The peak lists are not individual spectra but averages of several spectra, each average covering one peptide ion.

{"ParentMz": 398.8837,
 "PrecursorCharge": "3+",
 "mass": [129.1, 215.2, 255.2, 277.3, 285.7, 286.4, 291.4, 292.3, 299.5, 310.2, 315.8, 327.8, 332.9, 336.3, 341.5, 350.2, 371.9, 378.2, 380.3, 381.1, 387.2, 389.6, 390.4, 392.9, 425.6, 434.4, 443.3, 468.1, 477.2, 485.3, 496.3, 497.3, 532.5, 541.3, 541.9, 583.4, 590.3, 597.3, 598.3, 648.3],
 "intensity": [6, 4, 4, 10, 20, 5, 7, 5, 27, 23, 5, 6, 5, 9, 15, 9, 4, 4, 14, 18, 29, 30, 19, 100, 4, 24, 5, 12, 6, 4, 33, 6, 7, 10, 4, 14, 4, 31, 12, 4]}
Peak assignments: y(2) +YK = 310.2 | y(4) +GE = 496.3 | y(5) +T = 597.3 | y(8)++ +DQL = 477.2 | y(9)++ +K = 541.3 | b(4) = 485.3 | b(6)++ +LT = 350.2 | b(8)++ +GE = 443.3 | y(1)-H2O = 129.1 | b(6)-H2O++ = 341.5 | b(8)-H2O++ = 434.4 | y(5)++ or b(5)++ = 299.5 | prec-H2O+++ = 392.9 | y(4) iso1 = 497.3
Candidate sequences:
  LKDQLTGEYK - very high, 99%
Molecular formula: C53H87N13O18
Calculated monoisotopic mass: 1193.6292 Da
Share of listed intensity explained: 53%
Source protein: Aconitate hydratase, mitochondrial (SPAC24C9.06c, O13966)

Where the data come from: The specimen is from Schizosaccharomyces pombe. Fragmented using CID. Expect fragment mass errors of up to 0.5 m/z.